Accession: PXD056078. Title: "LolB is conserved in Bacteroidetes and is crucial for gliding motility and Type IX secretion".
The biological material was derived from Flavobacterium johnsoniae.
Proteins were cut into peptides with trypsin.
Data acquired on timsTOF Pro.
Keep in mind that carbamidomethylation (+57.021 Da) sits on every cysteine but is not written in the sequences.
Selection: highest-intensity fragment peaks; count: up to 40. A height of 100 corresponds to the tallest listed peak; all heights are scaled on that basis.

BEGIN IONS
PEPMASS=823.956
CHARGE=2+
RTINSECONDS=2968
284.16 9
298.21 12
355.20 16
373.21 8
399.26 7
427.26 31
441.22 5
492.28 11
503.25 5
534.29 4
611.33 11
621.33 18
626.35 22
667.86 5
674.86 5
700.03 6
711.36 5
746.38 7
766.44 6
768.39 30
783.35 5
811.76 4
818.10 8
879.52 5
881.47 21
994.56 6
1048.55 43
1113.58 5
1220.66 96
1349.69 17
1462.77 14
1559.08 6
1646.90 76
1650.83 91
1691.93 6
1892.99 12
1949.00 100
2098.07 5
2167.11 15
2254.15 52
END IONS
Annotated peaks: y5 (534.29) | y6 +S (621.33) | y7 +F (768.39) | y8 +L (881.47) | y9 +L (994.56) | y11 +PE (1220.66) | y12 +Q[Deamidated] (1349.69) | y13 +I (1462.77) | b3 +LAI (298.21) | b4 +Q[Deamidated] (427.26) | b7 +PEL (766.44) | b8 +L (879.52) | a4 (399.26) | prec (1646.90)
Best candidate: LAIQ[Deamidated]PELLFSTQGTK
Match confidence: confident
Modified residues: deamidation on Q4
Chemical formula: C75H123N17O24
Bonds covered: 8 of 14
Protein match: Outer membrane protein beta-barrel domain-containing protein (Fjoh_0125, A5FNR0)
Neutral mass: 1645.897 Da